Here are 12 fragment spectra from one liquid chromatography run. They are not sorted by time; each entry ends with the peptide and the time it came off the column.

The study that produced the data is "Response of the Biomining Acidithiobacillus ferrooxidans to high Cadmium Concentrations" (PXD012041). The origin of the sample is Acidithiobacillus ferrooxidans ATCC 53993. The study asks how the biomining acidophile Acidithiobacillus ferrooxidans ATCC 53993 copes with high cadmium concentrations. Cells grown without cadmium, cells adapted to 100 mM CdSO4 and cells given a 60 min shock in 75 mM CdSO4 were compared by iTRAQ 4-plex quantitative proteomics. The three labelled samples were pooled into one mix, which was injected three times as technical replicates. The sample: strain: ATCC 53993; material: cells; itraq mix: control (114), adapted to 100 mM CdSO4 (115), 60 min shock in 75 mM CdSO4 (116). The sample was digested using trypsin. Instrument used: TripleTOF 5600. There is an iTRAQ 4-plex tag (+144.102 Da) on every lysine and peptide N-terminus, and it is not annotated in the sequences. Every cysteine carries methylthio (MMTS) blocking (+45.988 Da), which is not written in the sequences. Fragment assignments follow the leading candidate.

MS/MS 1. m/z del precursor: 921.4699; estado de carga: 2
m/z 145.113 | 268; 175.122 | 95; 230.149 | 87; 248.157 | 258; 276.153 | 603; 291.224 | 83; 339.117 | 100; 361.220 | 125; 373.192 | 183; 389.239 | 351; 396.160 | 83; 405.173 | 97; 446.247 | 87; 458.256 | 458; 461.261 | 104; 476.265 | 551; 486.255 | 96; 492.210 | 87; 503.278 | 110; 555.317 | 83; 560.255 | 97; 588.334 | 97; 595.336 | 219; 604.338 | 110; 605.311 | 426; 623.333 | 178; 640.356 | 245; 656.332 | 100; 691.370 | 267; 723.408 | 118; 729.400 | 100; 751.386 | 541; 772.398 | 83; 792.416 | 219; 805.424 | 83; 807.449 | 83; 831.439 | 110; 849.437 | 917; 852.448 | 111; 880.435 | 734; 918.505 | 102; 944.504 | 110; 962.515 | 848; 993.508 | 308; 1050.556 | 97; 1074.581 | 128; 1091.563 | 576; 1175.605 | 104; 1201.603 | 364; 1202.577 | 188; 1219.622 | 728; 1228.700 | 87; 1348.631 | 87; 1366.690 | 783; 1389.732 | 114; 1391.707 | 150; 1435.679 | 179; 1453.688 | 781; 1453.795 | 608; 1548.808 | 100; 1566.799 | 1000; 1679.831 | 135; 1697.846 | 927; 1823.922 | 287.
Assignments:
mz,ion
175.122,y1
604.338,y5
691.370,y6
792.416,y7
849.437,y8
962.515,y9
1091.563,y10
1219.622,y11
1366.690,y12
1566.799,y14
276.153,b1
389.239,b2
476.265,b3
623.333,b4
751.386,b5
880.435,b6
993.508,b7
1050.556,b8
831.439,y8-H2O
944.504,y9-H2O
1201.603,y11-H2O
1202.577,y11-NH3
1548.808,y14-H2O
458.256,b3-H2O
248.157,a1
595.336,a4
405.173,int(FQE)
492.210,int(SFQE)
Sequences that fit:
1. MLSFQEIGTSTIQSR, probability 99%
Elution time: 108.4 minutes

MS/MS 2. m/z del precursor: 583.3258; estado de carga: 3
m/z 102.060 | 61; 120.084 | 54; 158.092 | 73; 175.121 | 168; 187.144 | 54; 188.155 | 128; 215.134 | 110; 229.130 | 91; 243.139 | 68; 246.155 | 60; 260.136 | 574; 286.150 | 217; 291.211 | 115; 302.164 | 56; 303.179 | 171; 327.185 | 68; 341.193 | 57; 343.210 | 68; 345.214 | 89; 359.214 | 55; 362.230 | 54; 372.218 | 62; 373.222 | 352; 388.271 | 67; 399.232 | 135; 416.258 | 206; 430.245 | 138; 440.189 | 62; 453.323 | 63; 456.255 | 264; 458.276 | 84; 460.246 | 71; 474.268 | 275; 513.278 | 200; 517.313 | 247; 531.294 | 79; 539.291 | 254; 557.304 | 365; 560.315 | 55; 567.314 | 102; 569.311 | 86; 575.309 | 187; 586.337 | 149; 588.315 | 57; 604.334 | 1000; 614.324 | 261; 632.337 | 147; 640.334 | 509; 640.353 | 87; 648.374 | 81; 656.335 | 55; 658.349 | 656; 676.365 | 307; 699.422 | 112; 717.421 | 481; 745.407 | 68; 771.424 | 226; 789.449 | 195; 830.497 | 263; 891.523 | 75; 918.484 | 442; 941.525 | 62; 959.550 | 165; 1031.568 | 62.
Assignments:
mz,ion
175.121,y1
246.155,y2
303.179,y3
416.258,y4
517.313,y5
604.334,y6
717.421,y7
359.214,y7++
830.497,y8
959.550,y9
260.136,b1
373.222,b2
474.268,b3
575.309,b4
676.365,b5
789.449,b6
918.484,b7
1031.568,b8
158.092,y1-NH3
229.130,y2-NH3
286.150,y3-NH3
399.232,y4-NH3
586.337,y6-H2O
699.422,y7-H2O
941.525,y9-H2O
456.255,b3-H2O
557.304,b4-H2O
658.349,b5-H2O
771.424,b6-H2O
Sequences that fit:
1. DITTTLELLSTLGAR, probability 99%
Elution time: 166.1 minutes

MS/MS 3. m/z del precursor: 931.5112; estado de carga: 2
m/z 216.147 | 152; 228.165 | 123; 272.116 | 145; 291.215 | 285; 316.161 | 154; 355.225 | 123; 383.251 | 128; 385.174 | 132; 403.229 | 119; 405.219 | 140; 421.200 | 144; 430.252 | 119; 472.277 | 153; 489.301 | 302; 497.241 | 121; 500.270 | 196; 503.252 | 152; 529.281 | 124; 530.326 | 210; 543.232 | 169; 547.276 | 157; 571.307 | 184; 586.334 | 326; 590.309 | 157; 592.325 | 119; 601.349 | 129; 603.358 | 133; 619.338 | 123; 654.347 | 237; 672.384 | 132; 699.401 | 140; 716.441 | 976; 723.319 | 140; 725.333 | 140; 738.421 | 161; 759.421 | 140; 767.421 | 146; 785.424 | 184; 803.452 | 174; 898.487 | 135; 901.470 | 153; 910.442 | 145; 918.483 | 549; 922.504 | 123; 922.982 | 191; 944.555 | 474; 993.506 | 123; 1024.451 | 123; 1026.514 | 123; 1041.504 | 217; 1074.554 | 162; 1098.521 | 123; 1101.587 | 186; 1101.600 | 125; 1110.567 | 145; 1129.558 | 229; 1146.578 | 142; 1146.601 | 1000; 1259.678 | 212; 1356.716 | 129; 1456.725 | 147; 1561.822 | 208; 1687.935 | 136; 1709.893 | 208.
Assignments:
mz,ion
603.358,y5
716.441,y6
944.555,y8
1561.822,y14
803.452,b6
918.483,b7
1146.601,b9
1259.678,b10
1356.716,b11
1687.935,b14
586.334,y5-NH3
699.401,y6-NH3
383.251,b2-NH3
530.326,b3-NH3
601.349,b4-NH3
901.470,b7-NH3
1129.558,b9-NH3
922.504,precursor-H2O++
316.161,int(PAF)
Sequences that fit:
1. RVFANADIDIPAFIR, probability 99%
Elution time: 129.2 minutes

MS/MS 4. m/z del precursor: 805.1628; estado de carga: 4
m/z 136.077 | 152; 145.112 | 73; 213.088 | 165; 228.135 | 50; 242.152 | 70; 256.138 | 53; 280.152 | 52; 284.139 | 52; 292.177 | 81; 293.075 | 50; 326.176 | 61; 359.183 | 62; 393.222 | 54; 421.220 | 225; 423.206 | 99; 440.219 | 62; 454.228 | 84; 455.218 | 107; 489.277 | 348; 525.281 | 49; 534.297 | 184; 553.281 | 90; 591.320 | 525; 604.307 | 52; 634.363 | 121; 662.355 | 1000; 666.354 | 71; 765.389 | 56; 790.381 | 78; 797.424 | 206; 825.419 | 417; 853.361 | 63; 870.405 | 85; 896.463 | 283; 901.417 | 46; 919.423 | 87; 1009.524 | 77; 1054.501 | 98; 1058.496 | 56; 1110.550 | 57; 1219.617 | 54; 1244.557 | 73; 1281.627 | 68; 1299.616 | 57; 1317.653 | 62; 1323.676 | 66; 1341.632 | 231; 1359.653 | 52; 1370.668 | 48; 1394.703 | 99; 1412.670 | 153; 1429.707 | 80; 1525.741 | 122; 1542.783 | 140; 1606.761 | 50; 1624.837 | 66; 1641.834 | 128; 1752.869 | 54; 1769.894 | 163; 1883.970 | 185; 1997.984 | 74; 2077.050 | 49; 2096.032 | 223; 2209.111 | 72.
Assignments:
mz,ion
489.277,y4
604.307,y5
790.381,y6
919.423,y7
359.183,y8+++
1429.707,y11
1542.783,y12
1641.834,y13
1769.894,y14
1997.984,y16
2209.111,y18
292.177,b1
421.220,b2
534.297,b3
591.320,b4
662.355,b5
825.419,b6
896.463,b7
901.417,y7-H2O
1058.496,y8-NH3
1244.557,y9-NH3
1341.632,y10-NH3
1412.670,y11-NH3
1525.741,y12-NH3
1624.837,y13-NH3
1752.869,y14-NH3
2077.050,y17-H2O
1317.653,b11-H2O
393.222,a2
634.363,a5
797.424,a6
213.088,int(PD)
228.135,int(LN)
284.139,int(PW)
454.228,int(PDIQ)
136.077,immonium Y
Sequences that fit:
1. FELGAYALNPDIQVIAPWREWDLNSR, probability 98%
Elution time: 180.3 minutes

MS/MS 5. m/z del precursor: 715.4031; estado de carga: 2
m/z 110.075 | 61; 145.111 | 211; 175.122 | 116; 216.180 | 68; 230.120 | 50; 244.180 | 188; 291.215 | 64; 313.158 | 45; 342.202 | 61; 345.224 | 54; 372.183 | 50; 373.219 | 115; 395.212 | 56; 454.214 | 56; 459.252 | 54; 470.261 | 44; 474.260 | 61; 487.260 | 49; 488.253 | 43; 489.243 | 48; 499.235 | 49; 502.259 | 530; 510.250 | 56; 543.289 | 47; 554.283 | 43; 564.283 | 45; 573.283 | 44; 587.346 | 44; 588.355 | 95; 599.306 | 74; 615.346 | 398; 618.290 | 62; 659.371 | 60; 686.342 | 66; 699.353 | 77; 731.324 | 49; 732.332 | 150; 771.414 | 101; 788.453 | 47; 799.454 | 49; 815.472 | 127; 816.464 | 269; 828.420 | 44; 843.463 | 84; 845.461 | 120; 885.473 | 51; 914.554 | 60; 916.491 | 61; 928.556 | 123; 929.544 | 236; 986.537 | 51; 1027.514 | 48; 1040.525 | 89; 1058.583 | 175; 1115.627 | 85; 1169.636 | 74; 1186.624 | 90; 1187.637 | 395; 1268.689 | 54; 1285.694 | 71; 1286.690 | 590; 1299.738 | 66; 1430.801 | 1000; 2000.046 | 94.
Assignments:
mz,ion
175.122,y1
588.355,y5
659.371,y6
815.472,y8
928.556,y9
1186.624,y11
244.180,b1
373.219,b2
502.259,b3
615.346,b4
1169.636,y11-NH3
216.180,a1
345.224,a2
474.260,a3
342.202,int(ELV)
Sequences that fit:
1. VEELVGATQALR, probability 99%
Elution time: 93.5 minutes

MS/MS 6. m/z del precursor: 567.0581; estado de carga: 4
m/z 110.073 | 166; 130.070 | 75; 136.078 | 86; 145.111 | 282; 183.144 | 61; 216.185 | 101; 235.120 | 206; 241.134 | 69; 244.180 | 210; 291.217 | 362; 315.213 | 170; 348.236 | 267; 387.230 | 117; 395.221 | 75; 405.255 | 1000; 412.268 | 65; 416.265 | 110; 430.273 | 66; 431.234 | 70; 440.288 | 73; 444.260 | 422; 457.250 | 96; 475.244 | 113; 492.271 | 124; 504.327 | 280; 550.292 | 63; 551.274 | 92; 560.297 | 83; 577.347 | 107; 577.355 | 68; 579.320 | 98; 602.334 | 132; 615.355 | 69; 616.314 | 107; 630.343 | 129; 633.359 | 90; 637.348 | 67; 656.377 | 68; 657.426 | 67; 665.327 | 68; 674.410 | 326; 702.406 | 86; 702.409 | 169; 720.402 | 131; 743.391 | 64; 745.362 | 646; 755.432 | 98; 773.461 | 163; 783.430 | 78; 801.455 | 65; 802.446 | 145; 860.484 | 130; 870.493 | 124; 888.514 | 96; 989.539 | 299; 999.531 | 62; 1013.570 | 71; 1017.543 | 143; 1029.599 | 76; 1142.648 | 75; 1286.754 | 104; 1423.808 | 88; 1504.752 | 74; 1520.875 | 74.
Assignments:
mz,ion
291.217,y1
348.236,y2
405.255,y3
504.327,y4
633.359,y5
720.402,y6
1029.599,y9
1286.754,y11
1423.808,y12
1520.875,y13
244.180,b1
315.213,b2
444.260,b3
630.343,b4
745.362,b5
615.355,y5-H2O
801.455,y7-H2O
802.446,y7-NH3
216.185,a1
416.265,a3
235.120,int(PH)
492.271,int(PHTR)
702.406,int(PHTRPI)
110.073,immonium H
Sequences that fit:
1. VAEWDPHTRPIVSEVGGK, probability 99%
Elution time: 79.7 minutes

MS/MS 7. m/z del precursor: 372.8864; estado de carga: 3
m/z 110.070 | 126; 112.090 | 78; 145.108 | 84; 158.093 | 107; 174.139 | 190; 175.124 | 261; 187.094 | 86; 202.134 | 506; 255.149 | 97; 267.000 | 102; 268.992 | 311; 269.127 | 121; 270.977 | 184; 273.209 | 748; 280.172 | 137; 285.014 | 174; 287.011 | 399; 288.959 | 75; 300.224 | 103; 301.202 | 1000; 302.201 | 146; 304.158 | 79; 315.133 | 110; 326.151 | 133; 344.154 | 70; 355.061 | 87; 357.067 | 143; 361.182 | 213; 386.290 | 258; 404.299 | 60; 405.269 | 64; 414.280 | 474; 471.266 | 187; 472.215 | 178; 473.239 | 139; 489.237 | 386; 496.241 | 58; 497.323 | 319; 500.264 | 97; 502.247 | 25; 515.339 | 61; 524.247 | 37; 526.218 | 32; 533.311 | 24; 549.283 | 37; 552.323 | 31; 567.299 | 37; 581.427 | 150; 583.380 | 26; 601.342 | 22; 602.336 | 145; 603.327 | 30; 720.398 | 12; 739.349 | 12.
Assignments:
mz,ion
304.158,y2
361.182,y3
489.237,y4
602.336,y5
202.134,b1
301.202,b2
414.280,b3
515.339,b4
158.093,y1-NH3
344.154,y3-NH3
472.215,y4-NH3
497.323,b4-H2O
174.139,a1
273.209,a2
386.290,a3
315.133,int(QGE)
Sequences that fit:
1. GVLTIQGER, probability 99%
Elution time: 52.6 minutes

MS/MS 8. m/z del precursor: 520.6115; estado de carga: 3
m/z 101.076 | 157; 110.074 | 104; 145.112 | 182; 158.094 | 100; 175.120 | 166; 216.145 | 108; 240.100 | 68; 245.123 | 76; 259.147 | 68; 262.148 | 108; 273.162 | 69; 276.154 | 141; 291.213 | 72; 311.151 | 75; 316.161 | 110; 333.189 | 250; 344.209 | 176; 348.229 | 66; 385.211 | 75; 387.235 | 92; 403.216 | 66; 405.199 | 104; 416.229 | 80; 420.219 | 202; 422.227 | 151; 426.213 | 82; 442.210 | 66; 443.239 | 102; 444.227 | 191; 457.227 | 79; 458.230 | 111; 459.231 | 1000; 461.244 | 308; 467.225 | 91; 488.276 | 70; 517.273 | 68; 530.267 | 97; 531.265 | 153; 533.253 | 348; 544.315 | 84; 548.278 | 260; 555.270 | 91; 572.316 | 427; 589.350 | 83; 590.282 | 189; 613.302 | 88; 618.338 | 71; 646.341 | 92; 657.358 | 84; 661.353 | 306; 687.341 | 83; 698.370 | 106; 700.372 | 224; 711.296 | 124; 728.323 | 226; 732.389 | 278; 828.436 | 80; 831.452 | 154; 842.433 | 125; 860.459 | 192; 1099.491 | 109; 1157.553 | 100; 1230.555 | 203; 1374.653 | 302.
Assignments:
mz,ion
175.120,y1
333.189,y3
420.219,y4
548.278,y5
661.353,y6
732.389,y7
860.459,y8
216.145,b1
344.209,b2
459.231,b3
572.316,b4
700.372,b5
828.436,b6
158.094,y1-NH3
316.161,y3-NH3
530.267,y5-H2O
842.433,y8-H2O
422.227,y8-NH3++
442.210,b3-NH3
Sequences that fit:
1. AQDIQQALQSGTR, probability 99%
Elution time: 63.9 minutes

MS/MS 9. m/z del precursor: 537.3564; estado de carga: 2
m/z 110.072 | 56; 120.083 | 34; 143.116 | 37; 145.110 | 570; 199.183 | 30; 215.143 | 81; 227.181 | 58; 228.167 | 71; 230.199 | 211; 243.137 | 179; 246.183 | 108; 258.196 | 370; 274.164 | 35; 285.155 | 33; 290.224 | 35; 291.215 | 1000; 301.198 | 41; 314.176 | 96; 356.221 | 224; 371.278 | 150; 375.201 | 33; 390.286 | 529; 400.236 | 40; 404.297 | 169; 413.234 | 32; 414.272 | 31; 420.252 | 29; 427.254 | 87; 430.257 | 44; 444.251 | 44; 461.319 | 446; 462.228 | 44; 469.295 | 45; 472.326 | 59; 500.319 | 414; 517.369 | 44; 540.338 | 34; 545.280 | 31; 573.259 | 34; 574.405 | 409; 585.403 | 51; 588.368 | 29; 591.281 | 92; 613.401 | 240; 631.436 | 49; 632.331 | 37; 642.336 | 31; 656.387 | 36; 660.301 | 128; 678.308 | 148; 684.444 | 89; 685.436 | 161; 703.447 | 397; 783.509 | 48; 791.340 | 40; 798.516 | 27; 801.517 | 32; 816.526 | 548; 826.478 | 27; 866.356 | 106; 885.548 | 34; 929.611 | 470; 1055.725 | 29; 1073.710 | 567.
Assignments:
mz,ion
291.215,y1
390.286,y2
461.319,y3
574.405,y4
703.447,y5
816.526,y6
258.196,b1
371.278,b2
500.319,b3
613.401,b4
684.444,b5
783.509,b6
685.436,y5-H2O
798.516,y6-H2O
230.199,a1
472.326,a3
1073.710,precursor
356.221,int(IEL)
427.254,int(IELA)
145.110,intact tag
Sequences that fit:
1. IIELAVK, probability 99%
Elution time: 86.8 minutes

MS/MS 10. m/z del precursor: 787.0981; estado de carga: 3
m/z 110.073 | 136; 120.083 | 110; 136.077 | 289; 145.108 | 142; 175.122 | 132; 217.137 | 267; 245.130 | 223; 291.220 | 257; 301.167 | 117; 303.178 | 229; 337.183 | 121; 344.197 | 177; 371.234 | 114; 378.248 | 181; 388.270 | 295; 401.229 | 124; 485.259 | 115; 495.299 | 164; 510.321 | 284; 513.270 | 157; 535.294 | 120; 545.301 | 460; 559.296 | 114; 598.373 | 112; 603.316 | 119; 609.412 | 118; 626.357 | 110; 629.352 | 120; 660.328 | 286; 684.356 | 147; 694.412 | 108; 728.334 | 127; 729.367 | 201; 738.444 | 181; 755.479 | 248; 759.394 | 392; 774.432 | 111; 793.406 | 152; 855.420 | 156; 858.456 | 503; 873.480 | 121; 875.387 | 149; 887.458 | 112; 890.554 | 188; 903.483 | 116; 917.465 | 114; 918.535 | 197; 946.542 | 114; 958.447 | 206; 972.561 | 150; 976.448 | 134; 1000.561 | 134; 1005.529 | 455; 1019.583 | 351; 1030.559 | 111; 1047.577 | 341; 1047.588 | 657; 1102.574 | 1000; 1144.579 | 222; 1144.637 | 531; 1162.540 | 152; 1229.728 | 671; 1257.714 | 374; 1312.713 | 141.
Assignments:
mz,ion
175.122,y1
303.178,y3
545.301,y5
660.328,y6
759.394,y7
858.456,y8
1005.529,y9
1102.574,y10
1312.713,y12
755.479,b5
378.248,b5++
918.535,b6
1047.588,b7
1144.637,b8
1257.714,b9
629.352,b9++
609.412,b4-NH3
738.444,b5-NH3
1030.559,b7-NH3
890.554,a6
1229.728,a9
344.197,int(PFV)
120.083,immonium F
136.077,immonium Y
145.108,intact tag
Sequences that fit:
1. LIRVEYEPLPFVVDLEGAR, probability 99%
Elution time: 162.7 minutes

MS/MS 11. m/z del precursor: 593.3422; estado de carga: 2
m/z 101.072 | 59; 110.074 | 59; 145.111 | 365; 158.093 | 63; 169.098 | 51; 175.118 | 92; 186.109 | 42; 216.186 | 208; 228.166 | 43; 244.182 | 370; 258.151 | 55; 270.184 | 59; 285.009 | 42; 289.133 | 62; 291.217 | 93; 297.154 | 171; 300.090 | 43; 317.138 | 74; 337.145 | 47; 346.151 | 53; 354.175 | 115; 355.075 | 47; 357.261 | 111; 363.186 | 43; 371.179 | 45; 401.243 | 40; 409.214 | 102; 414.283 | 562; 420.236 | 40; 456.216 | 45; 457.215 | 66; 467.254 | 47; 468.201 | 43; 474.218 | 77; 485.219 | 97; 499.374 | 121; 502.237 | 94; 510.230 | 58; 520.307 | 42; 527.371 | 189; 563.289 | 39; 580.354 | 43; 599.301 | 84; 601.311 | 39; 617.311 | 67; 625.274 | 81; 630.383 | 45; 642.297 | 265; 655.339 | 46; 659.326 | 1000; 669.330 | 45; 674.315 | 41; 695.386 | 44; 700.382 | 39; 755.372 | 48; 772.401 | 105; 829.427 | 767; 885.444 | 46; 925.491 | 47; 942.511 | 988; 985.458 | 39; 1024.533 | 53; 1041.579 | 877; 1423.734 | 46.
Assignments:
mz,ion
175.118,y1
363.186,y3
659.326,y6
772.401,y7
829.427,y8
942.511,y9
244.182,b1
357.261,b2
414.283,b3
527.371,b4
158.093,y1-NH3
289.133,y2-NH3
346.151,y3-NH3
474.218,y4-NH3
642.297,y6-NH3
925.491,y9-NH3
216.186,a1
499.374,a4
169.098,int(PA)
297.154,int(PAQ)
354.175,int(PAQG)
485.219,int(PAQGM)
Sequences that fit:
1. VIGIPAQGMR, probability 99%
Elution time: 74.0 minutes

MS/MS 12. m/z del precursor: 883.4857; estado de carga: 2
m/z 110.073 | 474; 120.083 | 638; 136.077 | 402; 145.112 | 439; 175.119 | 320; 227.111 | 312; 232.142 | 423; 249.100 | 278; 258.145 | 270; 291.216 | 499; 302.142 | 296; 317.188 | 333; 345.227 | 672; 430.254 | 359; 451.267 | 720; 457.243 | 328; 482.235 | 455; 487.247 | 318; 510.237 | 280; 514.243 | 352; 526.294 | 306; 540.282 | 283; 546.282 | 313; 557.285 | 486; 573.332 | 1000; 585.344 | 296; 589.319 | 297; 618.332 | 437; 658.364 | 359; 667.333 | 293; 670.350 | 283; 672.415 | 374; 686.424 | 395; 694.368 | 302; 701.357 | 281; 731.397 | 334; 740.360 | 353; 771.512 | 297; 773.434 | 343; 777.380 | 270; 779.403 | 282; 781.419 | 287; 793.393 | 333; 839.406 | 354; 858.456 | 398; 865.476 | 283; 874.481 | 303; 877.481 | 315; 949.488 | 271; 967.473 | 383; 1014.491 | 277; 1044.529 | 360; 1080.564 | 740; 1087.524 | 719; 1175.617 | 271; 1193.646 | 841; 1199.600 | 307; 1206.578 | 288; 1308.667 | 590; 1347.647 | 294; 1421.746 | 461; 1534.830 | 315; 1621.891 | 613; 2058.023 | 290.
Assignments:
mz,ion
175.119,y1
451.267,y3
667.333,y5
839.406,y7
967.473,y8
1080.564,y9
1193.646,y10
1308.667,y11
1421.746,y12
1534.830,y13
232.142,b1
345.227,b2
573.332,b4
686.424,b5
949.488,y8-H2O
1175.617,y10-H2O
874.481,precursor-H2O++
136.077,immonium Y
Sequences that fit:
1. SIIDLLQTATDYIR, probability 99%
Elution time: 185.0 minutes